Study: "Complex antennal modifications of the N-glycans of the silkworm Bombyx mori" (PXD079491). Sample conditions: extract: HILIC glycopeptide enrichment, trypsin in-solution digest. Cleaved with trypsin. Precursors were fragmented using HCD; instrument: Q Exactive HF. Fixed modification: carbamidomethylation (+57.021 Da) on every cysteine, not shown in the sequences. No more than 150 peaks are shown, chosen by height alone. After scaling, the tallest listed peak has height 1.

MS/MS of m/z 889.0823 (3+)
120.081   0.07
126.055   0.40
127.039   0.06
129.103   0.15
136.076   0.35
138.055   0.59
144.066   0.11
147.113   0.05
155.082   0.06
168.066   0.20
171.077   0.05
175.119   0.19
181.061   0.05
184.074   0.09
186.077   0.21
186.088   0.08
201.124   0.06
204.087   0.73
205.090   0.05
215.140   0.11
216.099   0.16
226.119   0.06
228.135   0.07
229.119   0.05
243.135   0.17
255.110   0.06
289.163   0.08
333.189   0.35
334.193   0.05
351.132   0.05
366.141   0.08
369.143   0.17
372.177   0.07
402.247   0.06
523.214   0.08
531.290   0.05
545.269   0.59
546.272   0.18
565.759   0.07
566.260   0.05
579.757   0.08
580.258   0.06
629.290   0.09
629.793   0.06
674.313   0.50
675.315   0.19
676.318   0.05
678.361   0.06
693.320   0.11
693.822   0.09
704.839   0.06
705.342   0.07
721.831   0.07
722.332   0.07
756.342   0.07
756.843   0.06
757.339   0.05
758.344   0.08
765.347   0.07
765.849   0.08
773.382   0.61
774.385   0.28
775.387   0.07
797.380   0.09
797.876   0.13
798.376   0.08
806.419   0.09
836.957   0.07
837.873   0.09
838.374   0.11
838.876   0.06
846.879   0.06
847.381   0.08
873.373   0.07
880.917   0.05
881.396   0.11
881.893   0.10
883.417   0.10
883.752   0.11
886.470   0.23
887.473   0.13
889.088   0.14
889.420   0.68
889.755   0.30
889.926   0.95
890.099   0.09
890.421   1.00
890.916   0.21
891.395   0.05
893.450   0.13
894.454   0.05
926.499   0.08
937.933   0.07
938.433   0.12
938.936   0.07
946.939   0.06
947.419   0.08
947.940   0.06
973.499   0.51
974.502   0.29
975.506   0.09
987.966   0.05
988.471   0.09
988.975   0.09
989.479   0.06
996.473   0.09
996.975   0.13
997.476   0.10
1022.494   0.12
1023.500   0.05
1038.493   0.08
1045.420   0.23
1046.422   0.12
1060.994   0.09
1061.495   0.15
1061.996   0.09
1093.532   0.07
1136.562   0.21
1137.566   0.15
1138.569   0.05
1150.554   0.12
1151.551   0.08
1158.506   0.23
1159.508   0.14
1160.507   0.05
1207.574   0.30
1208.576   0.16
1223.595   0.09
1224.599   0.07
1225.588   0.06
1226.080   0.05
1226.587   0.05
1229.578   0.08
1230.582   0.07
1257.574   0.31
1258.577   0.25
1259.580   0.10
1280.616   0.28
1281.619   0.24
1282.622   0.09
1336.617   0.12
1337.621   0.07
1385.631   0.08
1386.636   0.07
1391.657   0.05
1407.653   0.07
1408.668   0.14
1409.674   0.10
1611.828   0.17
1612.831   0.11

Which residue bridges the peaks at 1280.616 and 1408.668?
Gap of 128.052 observed, consistent with residue mass 128.059 for glutamine (Q).

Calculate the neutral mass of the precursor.
2664.225 Da, i.e. (m/z − 1.00728) × 3.

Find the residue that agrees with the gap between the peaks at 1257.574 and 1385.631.
Subtraction gives 128.057, which matches the residue mass of glutamine (Q) (128.059).

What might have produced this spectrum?
- SQQEERN[Deamidated]GDLVQGSYSLVEPDGTR	near certain

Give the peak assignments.
175.12 = y1, 333.19 = y3, 545.27 = y5, 674.31 = y6, 773.38 = y7, 886.47 = y8, 973.50 = y9, 1136.56 = y10, 1223.60 = y11, 1280.62 = y12, 1408.67 = y13, 704.84 = y13^2, 216.10 = b2, 758.34 = b6, 873.37 = b7, 1045.42 = b9, 523.21 = b9^2, 1158.51 = b10, 579.76 = b10^2, 1257.57 = b11, 629.29 = b11^2, 1385.63 = b12, 693.32 = b12^2, 721.83 = b13^2, 765.35 = b14^2, 846.88 = b15^2, 946.94 = b17^2, 996.47 = b18^2, 1060.99 = b19^2, 1391.66 = y13-17, 837.87 = b15-18^2, 881.40 = b16-18^2, 937.93 = b17-18^2, 938.43 = b17-17^2, 987.97 = b18-17^2, 1229.58 = a11, 883.42 = precursor-17^3, 889.09 = precursor^3, 186.09 = internal-QG, 201.12 = internal-SL, 228.14 = internal-VQ, 229.12 = internal-DL, 136.08 = immonium Y, 334.19 = y3 13C, 546.27 = y5 13C, 580.26 = b10^2 13C, 629.79 = b11^2 13C, 675.32 = y6 13C, 676.32 = y6 13C2, 693.82 = b12^2 13C, 705.34 = y13^2 13C, 722.33 = b13^2 13C, 765.85 = b14^2 13C, 774.39 = y7 13C, 775.39 = y7 13C2, 838.37 = b15-18^2 13C, 838.88 = b15-18^2 13C2, 847.38 = b15^2 13C, 881.89 = b16-18^2 13C, 883.75 = precursor-17^3 13C, 887.47 = y8 13C, 938.94 = b17-17^2 13C, 974.50 = y9 13C, 975.51 = y9 13C2, 988.47 = b18-17^2 13C, 988.98 = b18-17^2 13C2, 989.48 = b18-17^2 13C3, 996.98 = b18^2 13C, 997.48 = b18^2 13C2, 1046.42 = b9 13C, 1061.50 = b19^2 13C, 1062.00 = b19^2 13C2, 1137.57 = y10 13C, 1138.57 = y10 13C2, 1159.51 = b10 13C, 1160.51 = b10 13C2, 1224.60 = y11 13C, 1230.58 = a11 13C, 1258.58 = b11 13C, 1259.58 = b11 13C2, 1281.62 = y12 13C, 1282.62 = y12 13C2, 1386.64 = b12 13C, 1409.67 = y13 13C

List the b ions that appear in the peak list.
b2, b6, b7, b9, b10, b11, b12, b13, b14, b15, b17, b18 and b19.

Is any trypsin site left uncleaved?
1 missed, following R6.

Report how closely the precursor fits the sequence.
Taking 889.0827 as the calculated m/z, the error equals -0.5 ppm.